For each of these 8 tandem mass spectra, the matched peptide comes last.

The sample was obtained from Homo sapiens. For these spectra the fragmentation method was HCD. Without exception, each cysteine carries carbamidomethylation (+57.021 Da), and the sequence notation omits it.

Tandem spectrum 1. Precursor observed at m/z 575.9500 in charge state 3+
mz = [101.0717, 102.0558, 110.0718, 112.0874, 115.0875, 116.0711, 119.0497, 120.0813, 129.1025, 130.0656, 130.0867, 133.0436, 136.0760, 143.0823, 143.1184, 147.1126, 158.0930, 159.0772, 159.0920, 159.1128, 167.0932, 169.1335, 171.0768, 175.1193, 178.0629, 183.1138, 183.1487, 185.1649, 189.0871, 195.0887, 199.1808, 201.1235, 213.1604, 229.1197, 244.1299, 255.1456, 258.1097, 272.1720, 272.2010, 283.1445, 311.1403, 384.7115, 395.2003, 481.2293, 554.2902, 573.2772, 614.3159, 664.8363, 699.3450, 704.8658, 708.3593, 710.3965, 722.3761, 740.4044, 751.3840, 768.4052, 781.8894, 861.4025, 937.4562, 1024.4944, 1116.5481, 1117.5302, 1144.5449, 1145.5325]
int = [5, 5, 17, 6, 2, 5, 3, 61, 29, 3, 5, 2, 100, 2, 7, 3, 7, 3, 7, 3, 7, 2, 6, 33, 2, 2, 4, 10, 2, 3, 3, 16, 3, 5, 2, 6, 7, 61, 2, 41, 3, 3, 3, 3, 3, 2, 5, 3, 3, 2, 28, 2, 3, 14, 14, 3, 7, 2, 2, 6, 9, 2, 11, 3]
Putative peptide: YFSTSVSWPGRGEPR
Confidence: 99%
Other candidates: nothing close
PTMs: none; Monoisotopic mass: 1724.8271 Da; Backbone bonds with an ion: 7 of 14
Ion assignments: imm(Y) = 136.0760, imm(F) = 120.0813, y2 = 272.1720, a2 = 283.1445, y1 = 175.1193, y13++ = 708.3593, y7-NH3 = 751.3840, y1-NH3 = 158.0930, imm(W) = 159.0920, y14++ = 781.8894, y9-NH3 = 1024.4944, imm(R-NH3) = 112.0874, ST-H2O internal = 171.0768, y2-NH3 = 255.1456, imm(E) = 102.0558, y11++ = 614.3159, y13-H2O++ = 699.3450, y7++ = 384.7115, b2 = 311.1403, y12++ = 664.8363, y7 = 768.4052, y8-NH3 = 937.4562, ST internal = 189.0871

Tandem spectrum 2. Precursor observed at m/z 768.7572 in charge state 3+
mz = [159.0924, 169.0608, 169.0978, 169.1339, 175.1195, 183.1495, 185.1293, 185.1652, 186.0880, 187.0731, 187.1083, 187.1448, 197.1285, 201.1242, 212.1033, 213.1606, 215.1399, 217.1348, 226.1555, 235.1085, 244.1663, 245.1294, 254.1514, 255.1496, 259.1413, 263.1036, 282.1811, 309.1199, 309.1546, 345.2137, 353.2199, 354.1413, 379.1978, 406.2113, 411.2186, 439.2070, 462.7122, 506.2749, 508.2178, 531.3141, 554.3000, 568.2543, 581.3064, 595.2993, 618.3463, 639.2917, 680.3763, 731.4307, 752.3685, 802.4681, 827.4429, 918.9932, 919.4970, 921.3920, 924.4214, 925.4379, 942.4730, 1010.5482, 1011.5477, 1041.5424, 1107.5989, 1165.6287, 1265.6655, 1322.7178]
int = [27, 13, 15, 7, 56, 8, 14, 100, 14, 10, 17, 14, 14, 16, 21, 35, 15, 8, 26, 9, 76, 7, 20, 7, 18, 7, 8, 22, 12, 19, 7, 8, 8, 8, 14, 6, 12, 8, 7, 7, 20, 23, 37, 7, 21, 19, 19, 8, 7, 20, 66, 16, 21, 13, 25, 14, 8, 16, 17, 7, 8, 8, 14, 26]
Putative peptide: VLTGPPNFRPALVDFVGTFTR
Confidence: 90%
Other candidates: nothing close
PTMs: none; Monoisotopic mass: 2303.2426 Da; Backbone bonds with an ion: 9 of 20; Protein match: Solute carrier family 12 member 3 (SLC12A3, P55017); Location: 647-667
Ion assignments: a2 = 185.1652, y7 = 827.4429, y1 = 175.1195, y5 = 581.3064, b2 = 213.1606, y12 = 1322.7178, y16++ 13C = 919.4970, y6 = 680.3763, y2-NH3 = 259.1413, y16++ = 918.9932, y8-NH3 = 925.4379, PPN internal = 309.1546, y8 = 942.4730, PAL internal = 282.1811, y4-H2O = 506.2749, y3-NH3 = 406.2113, b4-H2O = 353.2199, y9 = 1041.5424

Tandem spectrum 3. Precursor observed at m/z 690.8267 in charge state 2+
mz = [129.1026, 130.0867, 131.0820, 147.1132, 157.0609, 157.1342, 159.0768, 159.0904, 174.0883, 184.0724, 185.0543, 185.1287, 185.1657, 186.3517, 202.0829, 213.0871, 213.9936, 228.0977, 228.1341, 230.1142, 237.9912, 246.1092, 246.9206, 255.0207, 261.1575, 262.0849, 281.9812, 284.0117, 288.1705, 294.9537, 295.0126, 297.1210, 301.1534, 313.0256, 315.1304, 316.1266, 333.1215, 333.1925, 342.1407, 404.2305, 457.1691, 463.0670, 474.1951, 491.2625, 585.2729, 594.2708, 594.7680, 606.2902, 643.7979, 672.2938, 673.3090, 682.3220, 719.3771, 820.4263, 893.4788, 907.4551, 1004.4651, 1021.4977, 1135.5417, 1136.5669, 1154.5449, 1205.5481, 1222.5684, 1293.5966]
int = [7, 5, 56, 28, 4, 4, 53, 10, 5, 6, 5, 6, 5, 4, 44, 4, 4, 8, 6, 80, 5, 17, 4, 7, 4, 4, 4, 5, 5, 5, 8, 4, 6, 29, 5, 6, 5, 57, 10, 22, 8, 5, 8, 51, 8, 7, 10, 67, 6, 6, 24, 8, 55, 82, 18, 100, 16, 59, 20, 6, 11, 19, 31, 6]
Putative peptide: SASNNSTIDSAWK
Confidence: 99%
Other candidates: nothing close
PTMs: none; Monoisotopic mass: 1379.6317 Da; Backbone bonds with an ion: 11 of 12; Protein match: E3 ubiquitin-protein ligase HUWE1 (HUWE1, Q7Z6Z7); Location: 1631-1643
Ion assignments: y8 = 907.4551, y7 = 820.4263, y5 = 606.2902, y9 = 1021.4977, y2 = 333.1925, a2 = 131.0820, y6 = 719.3771, b2 = 159.0768, y4 = 491.2625, SN internal = 202.0829, y11 = 1222.5684, y1 = 147.1132, y3 = 404.2305, y10 = 1135.5417, y11-NH3 = 1205.5481, b3 = 246.1092, y9-NH3 = 1004.4651, b4-H2O = 342.1407, imm(W) = 159.0904, b5 = 474.1951, b3-H2O = 228.0977, b5-NH3 = 457.1691, y1-H2O = 129.1026, SNN internal = 316.1266, SN-H2O internal = 184.0724, y1-NH3 = 130.0867, SN-CO internal = 174.0883

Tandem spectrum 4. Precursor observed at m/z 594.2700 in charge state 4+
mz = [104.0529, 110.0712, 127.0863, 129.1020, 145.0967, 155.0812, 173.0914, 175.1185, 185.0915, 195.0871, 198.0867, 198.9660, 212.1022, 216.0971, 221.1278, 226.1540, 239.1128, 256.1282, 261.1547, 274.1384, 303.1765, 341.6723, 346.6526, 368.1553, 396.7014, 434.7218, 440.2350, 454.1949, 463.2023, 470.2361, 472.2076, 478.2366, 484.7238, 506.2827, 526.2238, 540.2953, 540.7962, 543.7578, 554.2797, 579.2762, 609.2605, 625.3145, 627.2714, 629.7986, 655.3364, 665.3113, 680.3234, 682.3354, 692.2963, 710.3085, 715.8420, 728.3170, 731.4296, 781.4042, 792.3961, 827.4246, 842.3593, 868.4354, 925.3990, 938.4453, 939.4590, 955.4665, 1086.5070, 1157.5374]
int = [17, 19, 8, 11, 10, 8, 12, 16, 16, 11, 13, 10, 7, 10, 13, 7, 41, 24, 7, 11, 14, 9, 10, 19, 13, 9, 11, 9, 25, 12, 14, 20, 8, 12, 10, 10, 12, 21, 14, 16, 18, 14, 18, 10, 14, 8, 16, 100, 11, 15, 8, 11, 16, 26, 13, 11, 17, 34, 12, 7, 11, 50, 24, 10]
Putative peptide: THETGTTNTATTAMSSVGANHQR at M+1
Confidence: 90%
Other candidates: nothing close
PTMs: none; Monoisotopic mass: 2372.0775 Da; Backbone bonds with an ion: 20 of 22; Protein match: Host cell factor 1 (HCFC1, P51610); Location: 1111-1133
Ion assignments: y6 = 682.3354, y9 = 955.4665, b2 = 239.1128, y8 = 868.4354, y7 = 781.4042, b9-H2O++ = 463.2023, y10 = 1086.5070, TAT-H2O internal = 256.1282, y10++ = 543.7578, y9++ = 478.2366, b3 = 368.1553, imm(H) = 110.0712, b6-H2O = 609.2605, b6 = 627.2714, imm(M) = 104.0529, b8 = 842.3593, y1 = 175.1185, y11++ = 579.2762, y13++ = 680.3234, b7-H2O = 710.3085, y5 = 625.3145, y4 = 554.2797, b9++ = 472.2076, y2 = 303.1765, TN-H2O internal = 198.0867, TA internal = 173.0914, b9-H2O = 925.3990, TAT internal = 274.1384, y3 = 440.2350, b7 = 728.3170, TN internal = 216.0971, TA-CO internal = 145.0967, y12++ = 629.7986, b5 = 526.2238, y11 = 1157.5374, y8++ = 434.7218, y6++ = 341.6723, TA-H2O internal = 155.0812, y6-NH3 = 665.3113, y14++ = 715.8420, y9-NH3 = 938.4453

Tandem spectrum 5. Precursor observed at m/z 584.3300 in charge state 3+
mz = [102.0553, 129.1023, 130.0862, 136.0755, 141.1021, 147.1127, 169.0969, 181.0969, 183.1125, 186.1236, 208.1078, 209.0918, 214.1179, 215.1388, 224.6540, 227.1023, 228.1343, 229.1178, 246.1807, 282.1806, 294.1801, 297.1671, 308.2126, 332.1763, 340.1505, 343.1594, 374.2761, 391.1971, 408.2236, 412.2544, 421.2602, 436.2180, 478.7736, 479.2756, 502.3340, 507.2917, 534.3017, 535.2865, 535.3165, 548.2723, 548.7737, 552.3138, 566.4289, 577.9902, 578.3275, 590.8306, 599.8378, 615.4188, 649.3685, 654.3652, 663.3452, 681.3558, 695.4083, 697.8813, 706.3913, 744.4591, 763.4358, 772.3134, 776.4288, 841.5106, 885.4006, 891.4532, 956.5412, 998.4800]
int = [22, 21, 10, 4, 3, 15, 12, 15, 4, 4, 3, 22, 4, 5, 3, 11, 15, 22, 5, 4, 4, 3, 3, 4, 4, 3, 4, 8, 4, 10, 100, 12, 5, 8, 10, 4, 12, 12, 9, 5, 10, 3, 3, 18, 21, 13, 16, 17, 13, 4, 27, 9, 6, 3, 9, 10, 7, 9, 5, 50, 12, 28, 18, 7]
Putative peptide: QPLNVEIDPEIQKVK at M+1
Confidence: 90%
Other candidates: nothing close
PTMs: none; Monoisotopic mass: 1748.9672 Da; Backbone bonds with an ion: 12 of 14; Protein match: Keratin, type II cytoskeletal 1 (KRT1, P04264); Location: 163-177
Ion assignments: y7++ = 421.2602, y7 = 841.5106, b8-H2O = 891.4532, b6-H2O = 663.3452, VE internal = 229.1178, imm(E) = 102.0553, b2-NH3 = 209.0918, parent-H2O+++ 13C = 578.3275, y1-H2O = 129.1023, parent-H2O+++ = 577.9902, y8 = 956.5412, y5 = 615.4188, y10++ = 599.8378, y1 = 147.1127, LN internal = 228.1343, y10-H2O++ = 590.8306, y11++ = 649.3685, b4-NH3 = 436.2180, b5-H2O = 534.3017, b5-NH3 = 535.2865, PE internal = 227.1023, y6 = 744.4591, y7-H2O++ = 412.2544, y1-NH3 = 130.0862, y4 = 502.3340, y12++ = 706.3913, y9++ = 535.3165, b6 = 681.3558, y8++ 13C = 479.2756, PEIQKV internal = 695.4083, y2 = 246.1807, b7-H2O = 776.4288, y8++ = 478.7736, y3 = 374.2761, NV-CO internal = 186.1236, NV internal = 214.1179, NVE internal = 343.1594, y5++ = 308.2126, y12-NH3++ = 697.8813, b2-H2O = 208.1078, b5 = 552.3138

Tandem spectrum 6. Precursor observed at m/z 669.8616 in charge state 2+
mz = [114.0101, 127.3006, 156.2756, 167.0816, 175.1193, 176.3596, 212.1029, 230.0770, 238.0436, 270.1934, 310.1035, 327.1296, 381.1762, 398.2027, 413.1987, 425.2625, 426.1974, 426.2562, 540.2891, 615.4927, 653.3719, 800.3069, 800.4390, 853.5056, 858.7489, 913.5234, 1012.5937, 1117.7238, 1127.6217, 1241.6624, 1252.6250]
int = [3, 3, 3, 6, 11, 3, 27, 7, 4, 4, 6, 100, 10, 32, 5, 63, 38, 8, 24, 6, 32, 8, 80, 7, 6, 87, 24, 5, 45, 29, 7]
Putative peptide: PNDVLFLDHIR
Confidence: 99%
Other candidates: nothing close
PTMs: none; Monoisotopic mass: 1337.7092 Da; Backbone bonds with an ion: 9 of 10; Protein match: Protein phosphatase 1 regulatory subunit 27 (PPP1R27, Q86WC6); Location: 29-39
Ion assignments: b3 = 327.1296, y7 = 913.5234, y6 = 800.4390, y3 = 425.2625, y9 = 1127.6217, b4 = 426.1974, a4 = 398.2027, y5 = 653.3719, y10 = 1241.6624, b2 = 212.1029, y4 = 540.2891, y8 = 1012.5937, y1 = 175.1193, ND internal = 230.0770, b3-NH3 = 310.1035, y2-H2O = 270.1934

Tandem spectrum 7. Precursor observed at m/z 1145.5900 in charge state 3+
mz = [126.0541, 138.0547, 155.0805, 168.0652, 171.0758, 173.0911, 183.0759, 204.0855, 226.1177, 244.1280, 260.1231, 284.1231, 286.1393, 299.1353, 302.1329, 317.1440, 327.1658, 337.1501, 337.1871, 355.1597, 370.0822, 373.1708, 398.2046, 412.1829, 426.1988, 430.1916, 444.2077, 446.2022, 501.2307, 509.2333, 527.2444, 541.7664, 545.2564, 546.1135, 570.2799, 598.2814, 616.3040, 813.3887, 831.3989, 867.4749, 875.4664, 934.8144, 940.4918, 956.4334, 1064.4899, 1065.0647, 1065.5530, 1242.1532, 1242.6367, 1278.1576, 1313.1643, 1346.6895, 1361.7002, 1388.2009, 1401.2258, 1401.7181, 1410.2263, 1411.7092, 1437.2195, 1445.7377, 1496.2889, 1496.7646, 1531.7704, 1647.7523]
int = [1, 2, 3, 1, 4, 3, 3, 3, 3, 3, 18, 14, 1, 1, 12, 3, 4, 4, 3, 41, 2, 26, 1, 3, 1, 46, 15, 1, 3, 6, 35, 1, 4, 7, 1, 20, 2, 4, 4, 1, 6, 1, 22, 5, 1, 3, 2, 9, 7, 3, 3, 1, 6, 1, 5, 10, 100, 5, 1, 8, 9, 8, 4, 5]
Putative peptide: [Acetyl]-SATAATAPPAAPAGEGGPPAPPPNLTSNRRLQQTQ
Confidence: 90%
Other candidates: nothing close
PTMs: acetylation on the N-terminus; Monoisotopic mass: 3433.7338 Da; Backbone bonds with an ion: 10 of 34; Protein match: Vesicle-associated membrane protein 2 (VAMP2, P63027); Location: 2-36
Ion assignments: y28++ = 1410.2263, b4-H2O = 355.1597, b6-H2O = 527.2444, b4 = 373.1708, b7-H2O = 598.2814, b5 = 444.2077, b3-H2O = 284.1231, b3 = 302.1329, y28-NH3++ = 1401.7181, y30++ = 1496.2889, y24++ = 1242.1532, y29++ = 1445.7377, y27++ = 1361.7002, y15++ = 875.4664, b30-NH3++ = 1401.2258, b6 = 545.2564, y31++ = 1531.7704, y20++ = 1065.0647, PAGEG internal = 412.1829, b2-H2O = 183.0759, PAG internal = 226.1177, ATA internal = 244.1280, a2 = 173.0911, GP internal = 155.0805, y26++ = 1313.1643, APPA internal = 337.1871, b7 = 616.3040, y29-NH3++ = 1437.2195, b5-H2O = 426.1988

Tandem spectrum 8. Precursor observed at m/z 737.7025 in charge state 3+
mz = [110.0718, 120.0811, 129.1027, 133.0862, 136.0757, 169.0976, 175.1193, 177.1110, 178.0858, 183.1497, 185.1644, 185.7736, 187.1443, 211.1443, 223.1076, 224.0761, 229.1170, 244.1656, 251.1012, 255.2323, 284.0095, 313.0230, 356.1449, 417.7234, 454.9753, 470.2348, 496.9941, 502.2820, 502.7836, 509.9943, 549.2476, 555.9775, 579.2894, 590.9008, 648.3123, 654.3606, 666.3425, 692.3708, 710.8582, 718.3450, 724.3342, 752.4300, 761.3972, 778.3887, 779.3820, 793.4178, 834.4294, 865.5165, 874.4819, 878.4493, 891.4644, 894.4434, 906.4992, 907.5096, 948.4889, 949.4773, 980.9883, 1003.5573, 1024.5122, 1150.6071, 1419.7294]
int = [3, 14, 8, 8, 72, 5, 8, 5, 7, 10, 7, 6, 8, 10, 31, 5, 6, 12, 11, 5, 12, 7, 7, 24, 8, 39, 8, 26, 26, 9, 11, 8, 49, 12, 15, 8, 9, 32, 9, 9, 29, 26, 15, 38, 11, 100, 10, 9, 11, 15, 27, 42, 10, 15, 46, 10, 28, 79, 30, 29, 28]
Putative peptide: YSSGLFHPGGFLGGPASSFTPK
Confidence: 90%
Other candidates: nothing close
PTMs: none; Monoisotopic mass: 2210.0797 Da; Backbone bonds with an ion: 8 of 21; Protein match: Endothelial transcription factor GATA-2 (GATA2, P23769); Location: 260-281
Ion assignments: imm(Y) = 136.0757, y10 = 948.4889, a2 = 223.1076, y21++ = 1024.5122, y20++ = 980.9883, y15 = 1419.7294, y9 = 891.4644, y8++ = 417.7234, imm(F) = 120.0811, y2 = 244.1656, b2 = 251.1012, y8 = 834.4294, y6 = 666.3425, y1-H2O = 129.1027, imm(H) = 110.0718